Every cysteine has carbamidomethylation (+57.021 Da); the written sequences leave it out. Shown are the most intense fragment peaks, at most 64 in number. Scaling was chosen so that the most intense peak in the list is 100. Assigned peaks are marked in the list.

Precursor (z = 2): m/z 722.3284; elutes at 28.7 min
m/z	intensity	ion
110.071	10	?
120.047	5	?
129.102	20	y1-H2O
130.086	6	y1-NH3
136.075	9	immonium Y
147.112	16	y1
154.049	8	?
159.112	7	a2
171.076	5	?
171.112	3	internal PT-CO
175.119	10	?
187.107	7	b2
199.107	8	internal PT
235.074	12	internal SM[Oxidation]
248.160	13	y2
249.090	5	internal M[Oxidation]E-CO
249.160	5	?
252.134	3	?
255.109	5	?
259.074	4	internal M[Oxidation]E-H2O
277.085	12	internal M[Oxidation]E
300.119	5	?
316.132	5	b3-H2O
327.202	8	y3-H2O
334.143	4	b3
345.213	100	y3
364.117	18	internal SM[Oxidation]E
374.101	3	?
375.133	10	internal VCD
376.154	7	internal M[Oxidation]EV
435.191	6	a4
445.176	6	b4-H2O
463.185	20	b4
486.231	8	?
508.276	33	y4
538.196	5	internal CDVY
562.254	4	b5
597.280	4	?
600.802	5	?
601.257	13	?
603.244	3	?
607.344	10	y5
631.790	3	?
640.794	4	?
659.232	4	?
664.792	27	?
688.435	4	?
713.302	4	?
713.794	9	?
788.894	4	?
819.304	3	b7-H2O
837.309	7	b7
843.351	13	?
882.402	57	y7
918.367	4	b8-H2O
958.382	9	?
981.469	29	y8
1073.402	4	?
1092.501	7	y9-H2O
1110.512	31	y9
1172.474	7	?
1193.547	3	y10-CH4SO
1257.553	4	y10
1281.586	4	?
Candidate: VSM[Oxidation]EVCDVYPTK [0.99]
Modified residues: oxidation on M3; Formula: C61H98N14O22S2; Monoisotopic mass: 1442.6422 Da; Precursor mass error: +0.1 ppm; Intensity explained: 73%; Bond coverage: 9 of 11; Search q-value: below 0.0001; Source protein: Phenylalanine--tRNA ligase beta subunit (pheT, A0A2G9ID78); Measured neutral mass: 1442.642 Da

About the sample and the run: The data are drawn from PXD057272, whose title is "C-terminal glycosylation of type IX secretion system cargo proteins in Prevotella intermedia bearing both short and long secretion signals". Sample from Prevotella intermedia ATCC 25611 = DSM 20706. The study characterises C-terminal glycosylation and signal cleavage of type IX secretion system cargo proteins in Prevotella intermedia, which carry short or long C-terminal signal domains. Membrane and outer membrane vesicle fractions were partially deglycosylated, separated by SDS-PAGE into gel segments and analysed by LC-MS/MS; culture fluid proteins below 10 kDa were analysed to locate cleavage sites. Sample details: strain: ATCC 25611; medium: brain-heart infusion and tryptic soy broth with hemin, vitamin K and cysteine; time: 24 h growth. The peptides result from digestion with trypsin. Tandem mass spectra were obtained on Orbitrap Fusion Lumos.